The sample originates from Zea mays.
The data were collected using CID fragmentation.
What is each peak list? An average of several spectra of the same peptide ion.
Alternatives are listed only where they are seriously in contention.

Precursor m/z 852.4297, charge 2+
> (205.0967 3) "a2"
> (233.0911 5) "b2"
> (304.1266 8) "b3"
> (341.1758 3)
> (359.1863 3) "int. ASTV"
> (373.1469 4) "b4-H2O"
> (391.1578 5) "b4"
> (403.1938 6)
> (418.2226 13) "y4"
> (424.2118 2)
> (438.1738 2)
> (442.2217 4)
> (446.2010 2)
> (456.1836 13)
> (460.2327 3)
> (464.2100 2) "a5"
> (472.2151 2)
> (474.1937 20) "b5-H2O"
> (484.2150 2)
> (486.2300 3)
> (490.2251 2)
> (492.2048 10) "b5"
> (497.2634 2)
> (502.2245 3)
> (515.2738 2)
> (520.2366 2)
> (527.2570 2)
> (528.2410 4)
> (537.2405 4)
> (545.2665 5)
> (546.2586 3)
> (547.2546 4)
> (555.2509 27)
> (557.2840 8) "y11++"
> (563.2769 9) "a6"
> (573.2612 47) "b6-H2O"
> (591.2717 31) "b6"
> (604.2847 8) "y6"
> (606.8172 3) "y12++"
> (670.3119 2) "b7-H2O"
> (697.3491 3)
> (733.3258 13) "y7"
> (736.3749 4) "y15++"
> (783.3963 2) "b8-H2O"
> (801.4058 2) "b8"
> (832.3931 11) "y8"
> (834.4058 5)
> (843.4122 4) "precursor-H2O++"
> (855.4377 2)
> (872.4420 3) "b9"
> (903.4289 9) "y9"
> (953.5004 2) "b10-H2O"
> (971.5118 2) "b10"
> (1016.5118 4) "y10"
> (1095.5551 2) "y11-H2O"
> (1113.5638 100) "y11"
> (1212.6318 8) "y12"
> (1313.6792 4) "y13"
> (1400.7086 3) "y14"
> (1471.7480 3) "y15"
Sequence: TMASTVPLAVEGEPSSK (confidence 99%)
PTMs: none
Elemental formula: C72H122N18O27S
Explained intensity: 75%
Cleavages seen: 11 of 16
From protein: Sucrose synthase 2 (SUS1, P49036)
Residues the ladder does not order: T1-M2, G12-E13, P14-K17